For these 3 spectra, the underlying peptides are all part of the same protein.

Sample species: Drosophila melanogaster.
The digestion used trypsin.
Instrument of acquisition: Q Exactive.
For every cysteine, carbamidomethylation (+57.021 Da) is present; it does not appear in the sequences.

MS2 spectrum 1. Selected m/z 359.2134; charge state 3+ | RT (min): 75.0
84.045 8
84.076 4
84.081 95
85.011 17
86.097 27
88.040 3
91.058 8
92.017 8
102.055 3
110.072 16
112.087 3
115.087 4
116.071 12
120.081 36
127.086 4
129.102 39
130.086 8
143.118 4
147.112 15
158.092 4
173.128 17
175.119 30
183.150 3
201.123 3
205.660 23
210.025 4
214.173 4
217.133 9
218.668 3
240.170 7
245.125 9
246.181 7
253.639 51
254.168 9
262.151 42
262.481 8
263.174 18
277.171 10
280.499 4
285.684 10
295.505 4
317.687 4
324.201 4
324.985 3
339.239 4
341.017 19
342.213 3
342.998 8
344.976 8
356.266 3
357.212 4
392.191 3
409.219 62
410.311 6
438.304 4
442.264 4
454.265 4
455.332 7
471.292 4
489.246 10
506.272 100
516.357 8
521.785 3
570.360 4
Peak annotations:
175.119,y1
262.151,y2
409.219,y3
506.272,y4
253.639,y4²⁺
129.102,b2²⁺
356.266,b3
455.332,b4
570.360,b5
285.684,b5²⁺
158.092,y1-NH3
245.125,y2-NH3
392.191,y3-NH3
489.246,y4-NH3
240.170,b2-NH3
339.239,b3-NH3
438.304,b4-NH3
277.171,b5-NH3²⁺
442.264,internal-KVVD
84.081,immonium K-NH3
88.040,immonium D
112.087,immonium R-NH3
120.081,immonium F
Ranking:
#1 KKVVDPFSR, probability 99%

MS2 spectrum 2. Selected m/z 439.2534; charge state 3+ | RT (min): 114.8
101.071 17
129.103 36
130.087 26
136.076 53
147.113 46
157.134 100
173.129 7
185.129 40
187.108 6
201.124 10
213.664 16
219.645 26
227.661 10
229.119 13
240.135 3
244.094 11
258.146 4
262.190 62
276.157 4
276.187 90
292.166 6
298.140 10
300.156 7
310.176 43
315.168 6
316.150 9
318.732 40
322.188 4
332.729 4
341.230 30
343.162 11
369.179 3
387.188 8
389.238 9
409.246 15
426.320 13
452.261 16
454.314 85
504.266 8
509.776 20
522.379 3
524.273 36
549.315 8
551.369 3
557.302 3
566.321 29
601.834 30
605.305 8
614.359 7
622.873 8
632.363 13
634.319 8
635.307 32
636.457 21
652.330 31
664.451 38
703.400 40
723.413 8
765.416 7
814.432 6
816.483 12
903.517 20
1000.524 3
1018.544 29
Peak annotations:
147.113,y1
276.157,y2
389.238,y3
504.266,y4
632.363,y5
703.400,y6
816.483,y7
903.517,y8
452.261,y8²⁺
1018.544,y9
509.776,y9²⁺
566.321,y10²⁺
601.834,y11²⁺
185.129,b2
129.103,y1-H2O
130.087,y1-NH3
258.146,y2-H2O
1000.524,y9-H2O
157.134,a2
298.140,internal-LDS-H2O
300.156,internal-ALD
315.168,internal-AKD
316.150,internal-LDS
387.188,internal-ALDS
Ranking:
#1 LALDSIAKDIEK, probability 99%
Likely interfering peptide: ALRLPLQDVYK, charge 3, m/z 439.26; its peaks: y2 310.176, b3 341.230, y3 409.246, b4 454.314, y4 524.273, b5 551.369, y5 652.330, b6 664.451, y6 765.416

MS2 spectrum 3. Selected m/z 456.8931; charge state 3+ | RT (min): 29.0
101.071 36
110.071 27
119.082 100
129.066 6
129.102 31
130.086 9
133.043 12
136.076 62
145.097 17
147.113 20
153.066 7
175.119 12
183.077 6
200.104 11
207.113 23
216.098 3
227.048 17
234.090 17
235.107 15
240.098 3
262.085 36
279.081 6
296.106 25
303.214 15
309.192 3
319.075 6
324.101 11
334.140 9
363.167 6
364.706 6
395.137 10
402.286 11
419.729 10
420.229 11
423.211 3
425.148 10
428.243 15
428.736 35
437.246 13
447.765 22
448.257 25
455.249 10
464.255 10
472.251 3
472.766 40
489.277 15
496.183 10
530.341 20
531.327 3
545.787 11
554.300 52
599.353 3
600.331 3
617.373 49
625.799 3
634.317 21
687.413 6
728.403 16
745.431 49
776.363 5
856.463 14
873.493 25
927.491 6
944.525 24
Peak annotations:
147.113,y1
303.214,y2
402.286,y3
530.341,y4
617.373,y5
309.192,y5²⁺
745.431,y6
873.493,y7
437.246,y7²⁺
944.525,y8
472.766,y8²⁺
554.300,y9²⁺
634.317,y10²⁺
423.211,y10³⁺
262.085,b2
425.148,b3
496.183,b4
129.102,y1-H2O
130.086,y1-NH3
728.403,y6-NH3
364.706,y6-NH3²⁺
856.463,y7-NH3
428.243,y7-H2O²⁺
428.736,y7-NH3²⁺
927.491,y8-NH3
464.255,y8-NH3²⁺
545.787,y9-NH3²⁺
625.799,y10-NH3²⁺
234.090,a2
200.104,internal-AQ
207.113,internal-YA-CO
216.098,internal-QS
235.107,internal-YA
296.106,internal-CY-CO
324.101,internal-CY
363.167,internal-YAQ
395.137,internal-CYA
101.071,immonium Q
133.043,immonium C(cam)
136.076,immonium Y
Ranking:
#1 TCYAQQSQVRK, probability 99%

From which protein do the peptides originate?
Small ribosomal subunit protein eS1 (RpS3A, P55830).

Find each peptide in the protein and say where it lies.
KKVVDPFSR (19-27), TCYAQQSQVRK (156-166), LALDSIAKDIEK (191-202).

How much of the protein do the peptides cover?
A total of 32 of 268 residues (12%).